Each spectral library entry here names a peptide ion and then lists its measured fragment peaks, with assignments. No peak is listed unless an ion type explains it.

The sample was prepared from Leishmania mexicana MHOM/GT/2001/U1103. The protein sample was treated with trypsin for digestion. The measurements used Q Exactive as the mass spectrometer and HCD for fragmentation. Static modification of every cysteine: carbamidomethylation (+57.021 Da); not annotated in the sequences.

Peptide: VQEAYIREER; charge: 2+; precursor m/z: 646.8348
200.139	133	a2
211.107	168	b2-NH3
228.134	595	b2
287.134	114	y2-NH3
304.161	999	y2
357.178	295	b3
428.218	131	b4
572.277	148	y4-NH3
685.363	341	y5-NH3
848.422	359	y6-NH3
919.463	552	y7-NH3
1048.503	707	y8-NH3
1065.540	150	y8
1090.556	387	a9
1118.555	155	b9
1176.577	136	y9-NH3
Assignment confidence: 0.98

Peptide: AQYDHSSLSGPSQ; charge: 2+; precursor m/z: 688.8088
183.076	332	b2-NH3
185.092	409	PS internal
200.103	653	b2
216.098	180	y2-H2O
217.081	104	y2-NH3
224.102	134	SGP-H2O internal
225.097	133	HS internal
234.108	826	y2
242.113	355	SGP internal
253.091	134	DH internal
313.151	161	y3-H2O
329.144	161	SGPS internal
331.160	999	y3
370.173	98	y4-H2O
388.180	411	y4
416.156	128	YDH internal
475.208	121	y5
587.254	393	a5
615.255	667	b5
674.287	143	a6
684.273	137	b6-H2O
702.286	682	b6
771.304	630	b7-H2O
789.315	605	b7
874.399	136	a8
884.382	170	b8-H2O
902.394	490	b8
971.420	552	b9-H2O
1028.441	349	b10-H2O
1046.447	532	b10
Assignment confidence: 0.99

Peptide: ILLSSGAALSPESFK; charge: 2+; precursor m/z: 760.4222
185.091	27	SP internal
198.088	23	SGA-H2O internal
199.107	19	PE-CO internal
199.180	837	a2
200.104	17	GAA internal
201.123	123	LS internal
216.099	33	SGA internal
227.102	128	PE internal
227.175	759	b2
287.134	44	SGAA internal
294.181	91	y2
296.124	35	SPE-H2O internal
296.197	27	LLS-H2O internal
303.130	34	SSGA internal
314.134	138	SPE internal
314.205	42	LLS internal
340.260	20	b3
381.215	265	y3
492.242	25	y4-H2O
589.297	102	y5-H2O
607.309	999	y5
676.328	45	y6-H2O
694.342	503	y6
807.422	259	y7
878.459	249	y8
949.493	72	y9
1006.518	220	y10
1093.543	214	y11
1180.585	299	y12
1293.661	133	y13
Assignment confidence: 0.99

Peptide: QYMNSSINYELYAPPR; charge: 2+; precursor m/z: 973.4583
246.091	125	MN internal
255.145	173	y2-NH3
264.134	552	a2
272.172	214	y2
274.119	260	b2-H2O
278.114	93	NY internal
292.129	310	b2
332.160	155	YAP internal
351.212	109	y3-H2O
352.197	528	y3-NH3
369.224	999	y3
405.160	57	b3-H2O
406.143	156	b3-NH3
407.156	52	NYE internal
423.170	142	b3
440.264	364	y4
520.179	48	b4-NH3
603.324	288	y5
607.222	126	b5-NH3
716.410	371	y6
845.455	283	y7
964.959	55	precursor-NH3 2+
1008.509	246	y8
1105.532	50	y9-NH3
1122.558	753	y9
1235.651	299	y10
1322.677	497	y11
1409.701	417	y12
1506.720	98	y13-NH3
1523.753	463	y13
1637.765	42	y14-NH3
1654.786	474	y14
Assignment confidence: 0.99

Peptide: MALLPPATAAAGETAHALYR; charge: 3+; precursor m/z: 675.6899
183.150	75	LP-CO internal
195.113	111	PP internal
203.085	999	b2
211.144	54	LP internal
226.118	98	ATA-H2O internal
244.129	66	ATA internal
252.132	83	PAT-H2O internal
266.149	144	PPA internal
270.144	176	PAT internal
316.169	637	b3
338.181	60	y2
341.182	78	PATA internal
367.197	93	PPAT internal
438.237	85	PPATA internal
509.273	90	PPATAA internal
522.303	194	y4
659.362	164	y5
730.402	91	y6
750.385	85	y15 2+
798.908	145	y16 2+
799.411	219	y16 2+ M+1
831.450	205	y7
960.486	70	y8
1017.512	412	y9
1088.546	422	y10
1159.583	340	y11
1230.620	185	y12
1331.680	175	y13
1402.712	93	y14
1403.717	106	y14 M+1
1499.759	170	y15
Assignment confidence: 0.99